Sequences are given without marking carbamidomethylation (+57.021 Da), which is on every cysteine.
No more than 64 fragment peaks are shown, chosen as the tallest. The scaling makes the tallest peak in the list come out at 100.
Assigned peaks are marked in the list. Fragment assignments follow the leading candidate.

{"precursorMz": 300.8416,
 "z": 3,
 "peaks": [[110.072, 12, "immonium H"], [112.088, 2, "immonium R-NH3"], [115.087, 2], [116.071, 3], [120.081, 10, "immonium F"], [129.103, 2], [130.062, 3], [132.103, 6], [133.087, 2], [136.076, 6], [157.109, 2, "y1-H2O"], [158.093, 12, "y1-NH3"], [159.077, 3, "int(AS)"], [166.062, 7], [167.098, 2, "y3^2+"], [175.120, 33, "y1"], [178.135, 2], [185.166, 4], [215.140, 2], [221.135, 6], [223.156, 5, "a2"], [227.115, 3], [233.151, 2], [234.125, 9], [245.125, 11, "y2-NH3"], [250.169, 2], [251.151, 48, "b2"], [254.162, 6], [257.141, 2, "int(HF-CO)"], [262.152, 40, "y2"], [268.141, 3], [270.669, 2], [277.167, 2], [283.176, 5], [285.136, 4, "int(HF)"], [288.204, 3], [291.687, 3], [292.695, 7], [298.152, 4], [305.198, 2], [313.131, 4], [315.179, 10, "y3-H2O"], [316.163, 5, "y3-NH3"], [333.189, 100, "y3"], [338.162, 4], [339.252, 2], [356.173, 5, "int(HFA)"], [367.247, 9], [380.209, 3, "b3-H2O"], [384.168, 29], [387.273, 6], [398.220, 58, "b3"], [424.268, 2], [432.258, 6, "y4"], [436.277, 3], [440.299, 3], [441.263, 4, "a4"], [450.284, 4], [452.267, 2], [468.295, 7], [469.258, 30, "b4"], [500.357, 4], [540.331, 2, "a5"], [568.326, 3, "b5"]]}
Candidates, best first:
  LHFAVASR [0.99]
Theoretical neutral mass: 899.4977 Da; Matched intensity: 70%; Backbone bonds with an ion: 6 of 7; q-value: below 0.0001; Protein: Protein disulfide-isomerase A3 (PDIA3, P38657); Species: Bos taurus; Observed mass: 899.503 Da

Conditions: Source species: Bos taurus. Sample details: material: in vitro matured oocytes (pool of 200). Proteolysis was carried out with trypsin. Instrument = Q Exactive.